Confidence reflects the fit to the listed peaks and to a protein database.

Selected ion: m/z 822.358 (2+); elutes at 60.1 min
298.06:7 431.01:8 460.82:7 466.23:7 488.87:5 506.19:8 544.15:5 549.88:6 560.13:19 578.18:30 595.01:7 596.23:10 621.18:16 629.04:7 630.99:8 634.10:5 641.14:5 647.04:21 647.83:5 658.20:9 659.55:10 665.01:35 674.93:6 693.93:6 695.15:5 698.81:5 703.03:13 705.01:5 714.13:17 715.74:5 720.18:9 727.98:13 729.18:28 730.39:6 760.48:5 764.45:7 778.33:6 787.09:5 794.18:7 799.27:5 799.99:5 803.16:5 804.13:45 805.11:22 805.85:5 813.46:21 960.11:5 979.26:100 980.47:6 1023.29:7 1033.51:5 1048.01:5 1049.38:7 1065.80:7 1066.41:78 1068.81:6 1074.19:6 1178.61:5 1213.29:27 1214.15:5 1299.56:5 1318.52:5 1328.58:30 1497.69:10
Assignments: 298.06 (b3-H2O); 431.01 (b4); 506.19 (y4); 560.13 (b5-H2O); 578.18 (b5); 621.18 (y5); 647.04 (b6-H2O); 665.01 (b6 or y11 2+); 714.13 (y12 2+); 813.46 (precursor-H2O 2+); 979.26 (y8); 1023.29 (b9); 1049.38 (y9-NH3); 1066.41 (y9); 1213.29 (y10); 1214.15 (y10 13C); 1328.58 (y11); 1497.69 (b13)
Call: DTVDFSPNFDETEK
Estimated confidence: 0.99
Competing matches: none in contention
Modified residues: none; Calculated mass: 1642.6999 Da; Intensity explained: 55%; Bond coverage: 8 of 13; Order not shown by the fragments: D1-T2, P7-F9, E11-E13

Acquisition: Cleavage enzyme: trypsin. Setup: Orbitrap Fusion Lumos, CID. Fragment tolerance: 0.5 m/z.